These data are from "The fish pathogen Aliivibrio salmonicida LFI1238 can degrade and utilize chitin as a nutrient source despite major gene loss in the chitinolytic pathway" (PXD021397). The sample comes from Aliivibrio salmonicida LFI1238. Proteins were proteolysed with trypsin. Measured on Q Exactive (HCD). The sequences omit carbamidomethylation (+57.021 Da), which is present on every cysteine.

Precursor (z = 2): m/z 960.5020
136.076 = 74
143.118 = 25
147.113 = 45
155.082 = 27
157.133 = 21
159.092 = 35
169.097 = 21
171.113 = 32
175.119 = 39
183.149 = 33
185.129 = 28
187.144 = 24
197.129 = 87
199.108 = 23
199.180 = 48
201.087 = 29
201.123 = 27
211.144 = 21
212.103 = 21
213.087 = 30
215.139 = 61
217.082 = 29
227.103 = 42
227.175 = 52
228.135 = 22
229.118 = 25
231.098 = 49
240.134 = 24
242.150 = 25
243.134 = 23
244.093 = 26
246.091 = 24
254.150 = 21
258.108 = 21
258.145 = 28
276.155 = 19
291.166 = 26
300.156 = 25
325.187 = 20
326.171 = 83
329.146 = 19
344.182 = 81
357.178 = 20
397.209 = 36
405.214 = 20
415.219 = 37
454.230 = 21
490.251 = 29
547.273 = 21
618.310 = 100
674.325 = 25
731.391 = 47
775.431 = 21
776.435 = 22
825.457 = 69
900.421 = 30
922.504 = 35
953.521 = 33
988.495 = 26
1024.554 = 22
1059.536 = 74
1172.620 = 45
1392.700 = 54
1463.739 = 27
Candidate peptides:
1) ITELAGYIAEQIGADVEK (high, 99%)
Modified residues: none; Chemical formula: C85H138N20O30; Mass error: +0.4 ppm; Protein match: Glycine--tRNA ligase beta subunit (glyS, B6EGT3); Species: Aliivibrio salmonicida; Measured neutral mass: 1918.989 Da; Residues the ladder does not order: I1-T2, G6-Y7, E10-Q11, G13-A14, D15-V16
What each peak is: 136.076 = imm Y, 143.118 = internal IG-CO, 147.113 = y1, 157.133 = internal LA-CO, 171.113 = internal IG, 185.129 = internal LA, 187.144 = a2, 197.129 = b2-H2O, 201.087 = internal AE, 201.123 = internal VE-CO, 213.087 = internal TE-H2O, 215.139 = b2, 229.118 = internal VE, 231.098 = internal TE, 242.150 = internal QI, 243.134 = internal EL, 244.093 = internal GAD, 258.108 = internal EQ, 258.145 = y2-H2O, 276.155 = y2, 326.171 = b3-H2O, 329.146 = internal AEQ, 344.182 = b3, 357.178 = internal IGAD, 405.214 = internal LAGY, 415.219 = internal TELA, 490.251 = y4, 618.310 = y6, 731.391 = y7, 988.495 = y9, 1059.536 = y10, 1172.620 = y11, 1392.700 = y13, 1463.739 = y14